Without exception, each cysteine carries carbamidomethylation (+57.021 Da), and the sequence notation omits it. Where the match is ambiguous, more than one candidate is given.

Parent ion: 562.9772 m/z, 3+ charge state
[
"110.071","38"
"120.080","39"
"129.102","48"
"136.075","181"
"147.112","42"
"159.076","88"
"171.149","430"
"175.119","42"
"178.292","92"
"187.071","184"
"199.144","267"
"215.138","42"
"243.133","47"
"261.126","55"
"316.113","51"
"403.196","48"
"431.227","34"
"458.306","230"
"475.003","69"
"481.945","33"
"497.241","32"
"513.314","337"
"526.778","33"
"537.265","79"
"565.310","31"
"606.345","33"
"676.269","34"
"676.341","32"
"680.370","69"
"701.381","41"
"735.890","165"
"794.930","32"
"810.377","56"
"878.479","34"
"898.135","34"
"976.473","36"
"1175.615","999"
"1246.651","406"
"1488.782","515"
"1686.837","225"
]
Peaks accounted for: y1 +R at 175.119; y4 +PQL at 513.314; y7 +HLD at 878.479; y10 +PAT[Formyl] at 1175.615; y11 +A at 1246.651; y12^2 +I at 680.370; y13 +E at 1488.782; b2 +VV at 199.144; y7-NH3^2 at 431.227; y13-H2O^2 at 735.890; a2 at 171.149; EI-CO internal at 215.138; EI internal at 243.133; H immonium at 110.071
Sequence: VVEIAPAT[Formyl]HLDPQLR (fairly high, 85%); else another sequence or form (very low, 15%)
Matched intensity: 65%; Backbone bonds with an ion: 7 of 14; Precursor neutral mass: 1685.910 Da

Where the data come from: Sample species: Mus musculus. Recorded for this sample: material: CD4+ effector T cells; extract: Strep-Tactin affinity purification of PD-1 complexes. Digestion was done with trypsin. Data acquired on Orbitrap Fusion Lumos. Fragment m/z values are singly charged equivalents where a charge could be assigned, and as recorded otherwise.